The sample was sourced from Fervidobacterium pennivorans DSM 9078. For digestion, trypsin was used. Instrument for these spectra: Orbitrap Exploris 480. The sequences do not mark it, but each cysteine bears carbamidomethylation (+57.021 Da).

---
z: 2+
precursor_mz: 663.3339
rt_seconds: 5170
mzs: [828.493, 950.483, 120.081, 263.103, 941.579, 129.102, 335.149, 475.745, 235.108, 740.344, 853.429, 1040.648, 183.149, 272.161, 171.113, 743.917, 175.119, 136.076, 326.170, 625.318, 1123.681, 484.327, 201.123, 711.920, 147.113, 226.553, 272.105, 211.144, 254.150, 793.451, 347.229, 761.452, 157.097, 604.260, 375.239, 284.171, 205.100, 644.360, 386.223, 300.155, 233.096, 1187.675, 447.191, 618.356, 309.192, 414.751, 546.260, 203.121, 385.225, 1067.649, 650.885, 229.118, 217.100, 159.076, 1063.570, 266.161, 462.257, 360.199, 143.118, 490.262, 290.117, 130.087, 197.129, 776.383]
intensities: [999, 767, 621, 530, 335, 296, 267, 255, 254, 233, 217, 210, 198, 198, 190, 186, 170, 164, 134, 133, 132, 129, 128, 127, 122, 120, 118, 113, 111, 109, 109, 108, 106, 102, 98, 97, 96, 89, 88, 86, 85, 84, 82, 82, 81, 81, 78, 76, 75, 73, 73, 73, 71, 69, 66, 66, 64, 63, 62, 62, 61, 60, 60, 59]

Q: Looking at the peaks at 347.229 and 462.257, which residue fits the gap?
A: Gap 115.028: aspartate (D), residue mass 115.027.

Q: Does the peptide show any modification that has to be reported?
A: The answer is no.

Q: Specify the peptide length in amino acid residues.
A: Peptide length = 11 residues.

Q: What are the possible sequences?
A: FDLPLDYDSLK
Confidence: 99%
Runners-up: none

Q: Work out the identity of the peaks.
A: 950.483 is y8 | 120.081 is imm(F) | 263.103 is b2 | 129.102 is y1-H2O | 475.745 is y8(2+) | 235.108 is a2 | 740.344 is y6 | 853.429 is y7 | 136.076 is imm(Y) | 326.170 is int(DLP) | 625.318 is y5 | 147.113 is y1 | 347.229 is y3 | 604.260 is int(PLDYD) | 1063.570 is y9 | 462.257 is y4 | 130.087 is y1-NH3

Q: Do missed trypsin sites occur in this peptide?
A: No missed cleavages.

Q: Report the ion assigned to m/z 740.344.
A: m/z 740.344 corresponds to y6, i.e. the last 6 residues (DYDSLK), charge 1+.

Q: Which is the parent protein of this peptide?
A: NADH:ubiquinone oxidoreductase, NADH-binding (51 kD) subunit (Ferpe_0861, H9UBT2), residues 446 to 456.